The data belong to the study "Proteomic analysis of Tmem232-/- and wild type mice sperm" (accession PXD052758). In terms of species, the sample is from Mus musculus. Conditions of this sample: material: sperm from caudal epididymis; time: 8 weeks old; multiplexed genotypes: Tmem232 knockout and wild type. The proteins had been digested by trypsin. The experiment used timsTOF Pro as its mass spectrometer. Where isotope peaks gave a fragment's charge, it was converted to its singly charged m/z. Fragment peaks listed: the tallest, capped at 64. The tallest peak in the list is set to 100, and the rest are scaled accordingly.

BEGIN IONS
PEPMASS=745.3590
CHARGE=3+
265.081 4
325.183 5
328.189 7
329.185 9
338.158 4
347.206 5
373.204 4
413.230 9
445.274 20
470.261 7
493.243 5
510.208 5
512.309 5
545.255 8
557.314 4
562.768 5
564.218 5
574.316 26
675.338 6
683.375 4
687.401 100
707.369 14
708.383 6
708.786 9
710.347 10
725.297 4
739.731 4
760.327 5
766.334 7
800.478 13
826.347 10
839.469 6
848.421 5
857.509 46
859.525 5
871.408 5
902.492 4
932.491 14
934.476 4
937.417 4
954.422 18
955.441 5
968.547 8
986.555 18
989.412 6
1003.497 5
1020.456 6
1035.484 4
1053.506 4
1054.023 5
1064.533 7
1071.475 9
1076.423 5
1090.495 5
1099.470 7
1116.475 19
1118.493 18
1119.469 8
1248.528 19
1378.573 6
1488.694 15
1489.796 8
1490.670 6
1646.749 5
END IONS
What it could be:
* GATELTHEDYMEGILEVQAK (0.90)
Modifications: none | Molecular formula: C96H152N24O35S | Calculated monoisotopic mass: 2233.0573 Da | Precursor mass error: -0.9 ppm | Intensity explained: 50% | Protein's organism: Mus musculus | Order taken from the database: G1-A2, T3-H7, E8-D9, Y10-M11, V17-K20
Annotated peaks: 445.274 y4; 574.316 y5 +E; 687.401 y6 +L; 800.478 y7 +I; 857.509 y8 +G; 986.555 y9 +E; 1053.506 y18^2; 710.347 b7; 954.422 b9 +ED; 1248.528 b11 +YM; 329.185 y3-NH3; 968.547 y9-H2O; 1099.470 b10-H2O; 708.786 b13-H2O^2; 1035.484 b19-H2O^2; 470.261 int(LEVQ)